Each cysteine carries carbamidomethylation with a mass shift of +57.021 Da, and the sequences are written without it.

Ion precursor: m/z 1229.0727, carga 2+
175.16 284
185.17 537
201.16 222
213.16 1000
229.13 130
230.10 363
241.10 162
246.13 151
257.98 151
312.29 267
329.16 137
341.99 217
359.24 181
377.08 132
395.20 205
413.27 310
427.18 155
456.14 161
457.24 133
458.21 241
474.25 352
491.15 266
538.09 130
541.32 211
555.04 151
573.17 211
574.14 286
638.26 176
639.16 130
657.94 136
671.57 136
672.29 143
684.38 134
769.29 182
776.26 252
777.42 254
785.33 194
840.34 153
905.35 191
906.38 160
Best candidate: LVVTQEDVELAYQEAMM[Oxidation]NMAR
Assignment confidence: 80%
Competing matches: LVVTQEDVELAYQEAM[Oxidation]MNMAR (15%); LVVTQEDVELAYQEAMMNM[Oxidation]AR (5%)
Too few site-determining ions to place the modification firmly.
Precursor neutral mass: 2456.131 Da
Explained peaks under the best match: y1 175.16; a2 185.17; b2 213.16; y2-NH3 229.13; y2 246.13; b3 312.29; y3-H2O 359.24; y3 377.08; b4-H2O 395.20; b4 413.27; y4-NH3 474.25; y4 491.15; b5 541.32; y5 638.26; y6 769.29; b7 785.33; y7 840.34

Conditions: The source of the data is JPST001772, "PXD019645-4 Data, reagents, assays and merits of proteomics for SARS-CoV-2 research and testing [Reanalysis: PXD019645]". Enzymatic digestion was performed using trypsin. What were the spectra measured on? Orbitrap Fusion Lumos. Expect fragment mass errors of up to 0.5 m/z.